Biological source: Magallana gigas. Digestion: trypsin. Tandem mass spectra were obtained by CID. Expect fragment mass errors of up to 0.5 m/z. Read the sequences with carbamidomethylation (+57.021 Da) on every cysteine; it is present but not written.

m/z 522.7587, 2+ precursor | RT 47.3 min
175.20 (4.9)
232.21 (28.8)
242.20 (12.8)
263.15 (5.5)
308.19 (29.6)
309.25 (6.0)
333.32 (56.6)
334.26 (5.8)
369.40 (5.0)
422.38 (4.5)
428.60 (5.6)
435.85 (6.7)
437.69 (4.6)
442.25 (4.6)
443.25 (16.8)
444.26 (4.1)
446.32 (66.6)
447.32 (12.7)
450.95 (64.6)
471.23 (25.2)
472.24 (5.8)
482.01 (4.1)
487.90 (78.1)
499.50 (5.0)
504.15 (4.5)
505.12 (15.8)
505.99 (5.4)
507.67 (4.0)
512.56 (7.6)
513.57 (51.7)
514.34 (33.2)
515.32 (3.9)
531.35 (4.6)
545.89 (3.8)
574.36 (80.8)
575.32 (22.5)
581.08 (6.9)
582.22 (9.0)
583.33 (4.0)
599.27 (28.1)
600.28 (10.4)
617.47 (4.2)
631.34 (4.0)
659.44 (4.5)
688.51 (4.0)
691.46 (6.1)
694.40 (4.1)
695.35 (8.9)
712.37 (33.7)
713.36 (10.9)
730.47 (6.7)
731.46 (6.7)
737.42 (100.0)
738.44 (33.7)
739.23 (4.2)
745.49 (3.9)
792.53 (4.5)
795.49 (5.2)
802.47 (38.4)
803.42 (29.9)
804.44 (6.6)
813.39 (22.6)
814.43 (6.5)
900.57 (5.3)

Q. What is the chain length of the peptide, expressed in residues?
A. Residue count: 9.

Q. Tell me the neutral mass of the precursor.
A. Evaluating 2 × (m/z − 1.00728) gives 1043.503 Da.

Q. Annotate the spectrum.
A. y1 +R = 175.20, y2 +G = 232.21, y3 +T = 333.32, y4 +I = 446.32, y5 +Q = 574.36, y6 +Y = 737.42, y7 +Y = 900.57, y7^2 = 450.95, b3 +SGY = 308.19, b4 +Y = 471.23, b5 +Q = 599.27, b6 +I = 712.37, b7 +T = 813.39, b5-NH3 = 582.22, b6-H2O = 694.40, b6-NH3 = 695.35, b7-H2O = 795.49, a4 = 443.25, parent-H2O^2 = 513.57, y4 isotope = 447.32, b4 isotope = 472.24, y5 isotope = 575.32, b5-NH3 isotope = 583.33, b5 isotope = 600.28, b6 isotope = 713.36, y6 isotope = 738.44, b7 isotope = 814.43

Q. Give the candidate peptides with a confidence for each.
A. SGYYQITGR
Confidence: 0.99

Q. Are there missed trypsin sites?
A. None were missed.

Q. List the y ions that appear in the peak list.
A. y1, y2, y3, y4, y5, y6 and y7.

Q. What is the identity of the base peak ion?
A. mz=737.42; ion=y6; description=the last 6 residues (YQITGR), charge 1+